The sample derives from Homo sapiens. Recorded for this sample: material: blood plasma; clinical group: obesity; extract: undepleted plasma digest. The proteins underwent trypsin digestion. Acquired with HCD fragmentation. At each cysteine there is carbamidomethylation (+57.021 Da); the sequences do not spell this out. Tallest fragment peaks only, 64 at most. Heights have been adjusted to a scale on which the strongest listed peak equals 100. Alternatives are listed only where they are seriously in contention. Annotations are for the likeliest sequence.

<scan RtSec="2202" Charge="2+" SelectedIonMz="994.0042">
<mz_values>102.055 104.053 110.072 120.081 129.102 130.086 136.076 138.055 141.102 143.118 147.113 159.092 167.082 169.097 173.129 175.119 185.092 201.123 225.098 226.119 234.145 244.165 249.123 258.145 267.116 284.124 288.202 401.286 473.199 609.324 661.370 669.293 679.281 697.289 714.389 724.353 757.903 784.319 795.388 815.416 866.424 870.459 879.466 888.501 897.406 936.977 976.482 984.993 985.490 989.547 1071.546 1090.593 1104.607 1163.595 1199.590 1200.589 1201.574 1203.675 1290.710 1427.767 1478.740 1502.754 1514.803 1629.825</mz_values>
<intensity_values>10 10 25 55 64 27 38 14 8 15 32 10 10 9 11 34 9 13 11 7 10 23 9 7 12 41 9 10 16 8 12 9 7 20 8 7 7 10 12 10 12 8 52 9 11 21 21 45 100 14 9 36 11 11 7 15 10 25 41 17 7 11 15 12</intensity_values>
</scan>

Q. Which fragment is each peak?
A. 985.490 (prec-17^2), 879.466 (y15^2), 984.993 (prec-18^2), 1290.710 (y11), 1090.593 (y9), 175.119 (y1), 1203.675 (y10), 110.072 (immonium H), 936.977 (y16^2), 697.289 (b6), 1427.767 (y12), 473.199 (b4), 1514.803 (y13), 989.547 (y8), 201.123 (int SL), 661.370 (y5), 1629.825 (y14), 897.406 (b8), 225.098 (int SH), 173.129 (int SL-28), 102.055 (immonium E), 784.319 (b7), 815.416 (y14^2), 104.053 (immonium M), 401.286 (y3), 288.202 (y2), 669.293 (a6), 888.501 (y7), 870.459 (y15-18^2), 714.389 (y12^2), 757.903 (y13^2), 679.281 (b6-18)

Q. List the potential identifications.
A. NN(+0.98)KDSHSLTTNIMEILR (prob. 0.95) / N(+0.98)NKDSHSLTTNIMEILR (prob. 0.05)